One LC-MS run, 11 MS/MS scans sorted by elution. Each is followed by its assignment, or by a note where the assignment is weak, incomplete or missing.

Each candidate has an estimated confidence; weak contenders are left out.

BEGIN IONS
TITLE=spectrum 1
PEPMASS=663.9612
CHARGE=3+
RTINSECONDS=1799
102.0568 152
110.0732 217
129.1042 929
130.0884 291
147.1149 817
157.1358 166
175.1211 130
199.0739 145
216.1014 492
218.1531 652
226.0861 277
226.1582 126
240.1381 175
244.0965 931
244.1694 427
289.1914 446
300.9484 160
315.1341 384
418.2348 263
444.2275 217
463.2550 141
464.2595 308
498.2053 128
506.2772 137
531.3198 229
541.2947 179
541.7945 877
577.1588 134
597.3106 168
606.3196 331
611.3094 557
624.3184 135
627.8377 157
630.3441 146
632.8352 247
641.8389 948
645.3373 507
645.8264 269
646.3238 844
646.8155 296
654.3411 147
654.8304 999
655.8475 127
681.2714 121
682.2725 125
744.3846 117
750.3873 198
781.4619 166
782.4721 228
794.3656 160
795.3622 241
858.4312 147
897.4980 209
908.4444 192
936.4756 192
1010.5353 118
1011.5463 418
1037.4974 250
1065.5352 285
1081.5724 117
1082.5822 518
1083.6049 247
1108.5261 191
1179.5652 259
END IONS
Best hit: no confident match

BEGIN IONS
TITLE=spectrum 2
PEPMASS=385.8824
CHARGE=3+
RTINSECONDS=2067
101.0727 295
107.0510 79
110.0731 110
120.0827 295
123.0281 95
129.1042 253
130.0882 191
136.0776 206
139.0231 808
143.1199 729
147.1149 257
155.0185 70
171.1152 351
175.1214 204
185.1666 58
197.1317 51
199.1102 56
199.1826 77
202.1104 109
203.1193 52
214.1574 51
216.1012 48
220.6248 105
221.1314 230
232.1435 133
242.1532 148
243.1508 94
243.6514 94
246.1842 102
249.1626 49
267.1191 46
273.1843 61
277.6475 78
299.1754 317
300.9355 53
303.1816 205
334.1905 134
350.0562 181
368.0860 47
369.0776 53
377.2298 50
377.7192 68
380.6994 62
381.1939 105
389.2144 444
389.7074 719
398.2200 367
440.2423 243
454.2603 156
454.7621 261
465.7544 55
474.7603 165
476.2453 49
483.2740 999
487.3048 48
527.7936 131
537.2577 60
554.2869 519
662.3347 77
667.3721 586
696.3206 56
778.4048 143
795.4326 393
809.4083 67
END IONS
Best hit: TFDRNYIVK
Match confidence: 55%
Identified fragments: 120.0827 imm(F) | 130.0882 y1-NH3 | 136.0776 imm(Y) | 147.1149 y1 | 221.1314 a2 | 246.1842 y2 | 454.2603 y7++ | 527.7936 y8++

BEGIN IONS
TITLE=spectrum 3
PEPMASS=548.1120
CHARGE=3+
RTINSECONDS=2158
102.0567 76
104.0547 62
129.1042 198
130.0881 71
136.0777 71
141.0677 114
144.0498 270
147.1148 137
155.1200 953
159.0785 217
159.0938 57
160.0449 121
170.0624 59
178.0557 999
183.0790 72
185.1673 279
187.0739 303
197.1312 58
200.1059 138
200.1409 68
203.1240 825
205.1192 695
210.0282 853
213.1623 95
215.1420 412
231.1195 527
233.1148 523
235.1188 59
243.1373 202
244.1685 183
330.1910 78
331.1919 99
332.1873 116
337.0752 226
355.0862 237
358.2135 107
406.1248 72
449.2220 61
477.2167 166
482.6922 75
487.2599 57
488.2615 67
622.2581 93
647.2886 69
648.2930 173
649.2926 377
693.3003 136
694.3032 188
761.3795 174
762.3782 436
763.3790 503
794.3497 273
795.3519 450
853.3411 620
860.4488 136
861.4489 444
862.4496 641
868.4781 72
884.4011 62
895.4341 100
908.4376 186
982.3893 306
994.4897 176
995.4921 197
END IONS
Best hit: no confident match

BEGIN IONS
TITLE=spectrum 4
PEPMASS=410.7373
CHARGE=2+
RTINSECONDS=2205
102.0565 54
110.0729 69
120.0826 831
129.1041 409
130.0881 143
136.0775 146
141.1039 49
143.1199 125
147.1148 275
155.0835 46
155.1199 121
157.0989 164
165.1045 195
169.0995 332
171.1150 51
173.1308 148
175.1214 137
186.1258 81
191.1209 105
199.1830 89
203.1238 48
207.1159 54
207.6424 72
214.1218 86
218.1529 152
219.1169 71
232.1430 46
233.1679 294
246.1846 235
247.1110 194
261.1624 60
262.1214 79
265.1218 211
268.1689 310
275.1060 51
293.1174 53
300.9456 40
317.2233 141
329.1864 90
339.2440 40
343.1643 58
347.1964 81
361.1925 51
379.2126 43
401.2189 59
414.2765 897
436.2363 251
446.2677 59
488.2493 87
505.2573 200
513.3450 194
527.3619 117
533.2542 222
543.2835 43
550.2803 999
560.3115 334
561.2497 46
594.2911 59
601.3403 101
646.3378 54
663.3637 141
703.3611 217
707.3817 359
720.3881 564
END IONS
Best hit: IFNVEAK
Match confidence: 98%
Modified residues: none
Precursor error: +13.4 ppm
Bonds covered: 6 of 6
Protein match: ABC transporter (CKN69_02475, A0A2R8A4S1)
Identified fragments: 102.0565 imm(E) | 120.0826 imm(F) | 129.1041 y1-H2O | 130.0881 y1-NH3 | 147.1148 y1 | 218.1529 y2 | 233.1679 a2 | 261.1624 b2 | 329.1864 y3-H2O | 343.1643 internal NVE | 347.1964 y3 | 361.1925 internal FNV | 446.2677 y4 | 543.2835 y5-NH3 | 560.3115 y5 | 707.3817 y6

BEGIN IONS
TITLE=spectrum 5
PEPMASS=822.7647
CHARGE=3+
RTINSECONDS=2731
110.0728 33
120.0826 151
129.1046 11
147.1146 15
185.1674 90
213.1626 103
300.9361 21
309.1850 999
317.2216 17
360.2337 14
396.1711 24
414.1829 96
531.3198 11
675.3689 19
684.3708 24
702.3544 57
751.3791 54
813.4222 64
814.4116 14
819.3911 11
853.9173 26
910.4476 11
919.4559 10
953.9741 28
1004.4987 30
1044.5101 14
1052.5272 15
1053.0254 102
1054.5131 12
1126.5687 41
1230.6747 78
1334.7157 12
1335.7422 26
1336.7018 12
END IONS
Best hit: none found

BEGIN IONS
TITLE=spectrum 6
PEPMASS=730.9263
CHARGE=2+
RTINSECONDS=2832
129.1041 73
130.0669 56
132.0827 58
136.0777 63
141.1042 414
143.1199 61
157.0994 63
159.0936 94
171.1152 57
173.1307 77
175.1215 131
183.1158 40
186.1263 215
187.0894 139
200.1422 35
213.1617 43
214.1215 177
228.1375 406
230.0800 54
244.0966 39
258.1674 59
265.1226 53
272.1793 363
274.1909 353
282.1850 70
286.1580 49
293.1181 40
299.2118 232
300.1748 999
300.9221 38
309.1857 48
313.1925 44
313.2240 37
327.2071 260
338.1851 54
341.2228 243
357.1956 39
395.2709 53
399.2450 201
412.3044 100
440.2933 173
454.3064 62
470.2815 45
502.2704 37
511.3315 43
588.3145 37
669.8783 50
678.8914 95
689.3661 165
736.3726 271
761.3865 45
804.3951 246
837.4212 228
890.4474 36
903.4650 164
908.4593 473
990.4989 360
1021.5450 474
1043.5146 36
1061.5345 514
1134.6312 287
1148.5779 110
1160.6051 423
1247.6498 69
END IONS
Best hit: VGAVIIATPATEYR
Match confidence: 90%
Modified residues: none
Precursor error: +23.6 ppm
Bonds covered: 9 of 13
Protein match: Coproporphyrinogen III oxidase (hemG, A0A7Z8CYB0)
Identified fragments: 129.1041 a2 | 136.0777 imm(Y) | 157.0994 b2 | 175.1215 y1 | 200.1422 a3 | 228.1375 b3 | 299.2118 a4 | 327.2071 b4 | 338.1851 y2 | 341.2228 internal GAVI | 440.2933 b5 | 502.2704 y9-H2O++ | 736.3726 y6 | 837.4212 y7 | 890.4474 y8-H2O | 908.4593 y8 | 1021.5450 y9 | 1134.6312 y10
Likely co-fragmented peptide: LWVASVDTQADVR, 2+, precursor 730.39. Ions: 274.1909 y2 | 300.1748 b2 | 399.2450 b3 | 470.2815 b4 | 588.3145 y5 | 689.3661 y6 | 804.3951 y7 | 903.4650 y8 | 990.4989 y9 | 1061.5345 y10 | 1160.6051 y11

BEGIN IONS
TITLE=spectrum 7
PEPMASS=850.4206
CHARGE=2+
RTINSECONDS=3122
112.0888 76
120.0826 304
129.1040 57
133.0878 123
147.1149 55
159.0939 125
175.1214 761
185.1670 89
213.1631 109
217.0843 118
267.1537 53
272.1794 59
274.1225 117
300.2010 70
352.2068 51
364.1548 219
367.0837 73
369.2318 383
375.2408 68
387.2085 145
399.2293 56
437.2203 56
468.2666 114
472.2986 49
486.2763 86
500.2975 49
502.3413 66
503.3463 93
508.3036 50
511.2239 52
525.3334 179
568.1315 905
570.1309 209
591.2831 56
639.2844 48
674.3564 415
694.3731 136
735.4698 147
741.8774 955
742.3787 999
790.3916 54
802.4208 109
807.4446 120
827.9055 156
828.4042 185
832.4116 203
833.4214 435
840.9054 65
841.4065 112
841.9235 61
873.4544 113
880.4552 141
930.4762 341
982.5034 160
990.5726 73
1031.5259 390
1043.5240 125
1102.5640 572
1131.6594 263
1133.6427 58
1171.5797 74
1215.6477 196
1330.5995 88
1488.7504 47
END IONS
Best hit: no peptide assigned

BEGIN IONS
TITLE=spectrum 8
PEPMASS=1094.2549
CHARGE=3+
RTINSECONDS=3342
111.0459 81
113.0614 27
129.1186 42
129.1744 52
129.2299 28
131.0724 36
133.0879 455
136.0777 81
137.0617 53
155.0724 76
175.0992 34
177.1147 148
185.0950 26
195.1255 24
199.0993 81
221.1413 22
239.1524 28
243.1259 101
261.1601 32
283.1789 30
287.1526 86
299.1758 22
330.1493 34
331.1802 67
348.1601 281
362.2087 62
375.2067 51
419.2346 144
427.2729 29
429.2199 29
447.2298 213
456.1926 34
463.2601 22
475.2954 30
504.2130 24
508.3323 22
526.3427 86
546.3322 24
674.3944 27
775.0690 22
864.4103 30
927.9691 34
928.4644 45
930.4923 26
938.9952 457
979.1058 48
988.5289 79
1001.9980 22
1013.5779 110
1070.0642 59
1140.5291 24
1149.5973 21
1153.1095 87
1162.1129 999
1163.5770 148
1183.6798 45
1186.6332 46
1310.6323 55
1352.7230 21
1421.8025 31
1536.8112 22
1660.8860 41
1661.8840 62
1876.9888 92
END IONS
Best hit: none found

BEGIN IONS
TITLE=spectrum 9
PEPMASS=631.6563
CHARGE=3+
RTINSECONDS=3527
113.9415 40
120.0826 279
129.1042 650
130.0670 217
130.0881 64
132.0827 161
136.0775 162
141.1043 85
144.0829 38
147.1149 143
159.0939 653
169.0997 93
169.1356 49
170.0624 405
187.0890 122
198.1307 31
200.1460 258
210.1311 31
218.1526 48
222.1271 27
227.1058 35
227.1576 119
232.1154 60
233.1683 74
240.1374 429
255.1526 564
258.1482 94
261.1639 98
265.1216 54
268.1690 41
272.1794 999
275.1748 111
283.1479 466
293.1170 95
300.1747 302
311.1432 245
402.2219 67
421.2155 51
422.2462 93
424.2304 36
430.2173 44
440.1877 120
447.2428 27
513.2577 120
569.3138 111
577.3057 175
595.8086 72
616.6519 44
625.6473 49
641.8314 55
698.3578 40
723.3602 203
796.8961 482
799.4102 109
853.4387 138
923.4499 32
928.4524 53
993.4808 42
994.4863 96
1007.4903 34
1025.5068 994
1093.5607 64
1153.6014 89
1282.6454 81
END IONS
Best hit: none found

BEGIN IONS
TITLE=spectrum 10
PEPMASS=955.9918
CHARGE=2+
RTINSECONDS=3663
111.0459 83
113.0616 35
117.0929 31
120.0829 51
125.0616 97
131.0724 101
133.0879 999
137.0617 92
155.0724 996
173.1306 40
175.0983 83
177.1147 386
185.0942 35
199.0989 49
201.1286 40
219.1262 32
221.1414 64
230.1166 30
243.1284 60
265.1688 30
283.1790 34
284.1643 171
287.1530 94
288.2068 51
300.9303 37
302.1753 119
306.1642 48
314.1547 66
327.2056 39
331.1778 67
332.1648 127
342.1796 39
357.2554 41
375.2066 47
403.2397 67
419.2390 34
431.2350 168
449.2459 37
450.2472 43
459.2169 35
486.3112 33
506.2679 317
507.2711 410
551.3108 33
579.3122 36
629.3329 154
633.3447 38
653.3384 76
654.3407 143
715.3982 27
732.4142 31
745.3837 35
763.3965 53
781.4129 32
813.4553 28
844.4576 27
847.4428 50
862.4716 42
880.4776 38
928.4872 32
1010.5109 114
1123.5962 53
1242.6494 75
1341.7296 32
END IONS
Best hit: not identified

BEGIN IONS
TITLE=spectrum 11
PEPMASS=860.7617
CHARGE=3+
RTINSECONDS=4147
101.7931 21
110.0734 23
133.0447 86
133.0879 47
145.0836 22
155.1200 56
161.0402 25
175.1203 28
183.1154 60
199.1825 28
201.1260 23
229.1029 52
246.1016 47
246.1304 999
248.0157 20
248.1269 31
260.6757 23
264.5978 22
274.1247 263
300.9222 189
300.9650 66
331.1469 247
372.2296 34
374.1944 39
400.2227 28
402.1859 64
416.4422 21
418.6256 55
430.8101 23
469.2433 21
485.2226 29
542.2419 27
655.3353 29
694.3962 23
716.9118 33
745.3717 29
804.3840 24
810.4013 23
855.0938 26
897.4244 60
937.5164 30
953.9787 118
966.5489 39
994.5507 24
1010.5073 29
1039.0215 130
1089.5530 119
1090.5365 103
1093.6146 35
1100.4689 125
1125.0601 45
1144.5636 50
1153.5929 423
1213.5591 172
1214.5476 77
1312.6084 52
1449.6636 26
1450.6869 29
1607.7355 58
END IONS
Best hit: unassigned

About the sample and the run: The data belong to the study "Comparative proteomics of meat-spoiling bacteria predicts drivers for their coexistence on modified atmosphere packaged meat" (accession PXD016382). Cells lysed in 8 M urea by bead beating, reduced (DTT), alkylated (chloroacetamide), trypsin digested, desalted; nanoLC C18 50 min gradient on Q Exactive HF-X, DDA, HCD, positive mode, label-free quantification. Sample conditions: material: bacterial cells; medium: meat simulation medium; time: exponential growth phase. The enzyme used for digestion was trypsin. Note that the data were acquired on Q Exactive HF-X with HCD fragmentation.